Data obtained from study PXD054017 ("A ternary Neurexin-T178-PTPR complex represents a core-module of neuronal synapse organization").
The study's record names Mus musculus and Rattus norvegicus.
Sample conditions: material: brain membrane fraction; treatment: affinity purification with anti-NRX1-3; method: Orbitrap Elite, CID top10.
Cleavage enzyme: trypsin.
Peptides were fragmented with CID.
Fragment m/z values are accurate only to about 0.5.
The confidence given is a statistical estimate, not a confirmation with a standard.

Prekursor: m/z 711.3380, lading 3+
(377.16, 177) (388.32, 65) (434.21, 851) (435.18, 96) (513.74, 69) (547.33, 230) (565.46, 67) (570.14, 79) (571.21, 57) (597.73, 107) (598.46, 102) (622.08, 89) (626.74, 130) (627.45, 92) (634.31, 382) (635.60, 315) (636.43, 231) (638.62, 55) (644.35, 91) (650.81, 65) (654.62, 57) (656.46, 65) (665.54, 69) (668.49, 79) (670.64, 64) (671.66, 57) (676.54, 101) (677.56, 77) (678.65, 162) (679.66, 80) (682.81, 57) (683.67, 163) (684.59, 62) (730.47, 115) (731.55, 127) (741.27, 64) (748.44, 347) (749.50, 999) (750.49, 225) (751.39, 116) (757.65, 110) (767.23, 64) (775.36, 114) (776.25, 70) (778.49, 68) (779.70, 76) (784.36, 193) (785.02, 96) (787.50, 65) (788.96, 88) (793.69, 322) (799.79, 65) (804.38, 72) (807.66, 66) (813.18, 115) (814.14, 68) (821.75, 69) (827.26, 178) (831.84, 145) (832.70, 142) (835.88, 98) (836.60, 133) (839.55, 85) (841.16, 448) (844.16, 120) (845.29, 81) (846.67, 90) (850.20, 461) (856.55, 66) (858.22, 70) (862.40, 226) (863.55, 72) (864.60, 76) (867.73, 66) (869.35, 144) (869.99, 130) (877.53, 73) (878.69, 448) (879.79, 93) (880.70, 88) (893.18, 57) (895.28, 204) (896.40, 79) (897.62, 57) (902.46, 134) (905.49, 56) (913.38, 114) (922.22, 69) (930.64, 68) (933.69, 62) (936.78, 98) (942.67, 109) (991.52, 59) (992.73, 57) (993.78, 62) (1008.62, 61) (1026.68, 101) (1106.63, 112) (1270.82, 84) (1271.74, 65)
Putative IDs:
* EHAPSIIFMDEIDSIGSS(+27.99)R [0.50]
* EHAPSIIFMDEIDSIGS(+27.99)SR [0.40]
Precursor neutral mass: 2130.992 Da
Fragment annotation for the first candidate: 377.16 [y3 +SS(+27.99)R] | 434.21 [y4 +G] | 547.33 [y5 +I] | 634.31 [y6 +S] | 862.40 [y8 +ID] | 991.52 [y9 +E] | 1106.63 [y10 +D] | 933.69 [y17(2+)] | 748.44 [b7] | 513.74 [b9(2+) +FM] | 635.60 [b11(2+) +DE] | 793.69 [b14(2+) +IDS] | 850.20 [b15(2+) +I] | 878.69 [b16(2+) +G] | 730.47 [b7-18] | 877.53 [b8-18] | 784.36 [b14-18(2+)] | 749.50 [y13(2+) or y7] | 863.55 [y8 13C]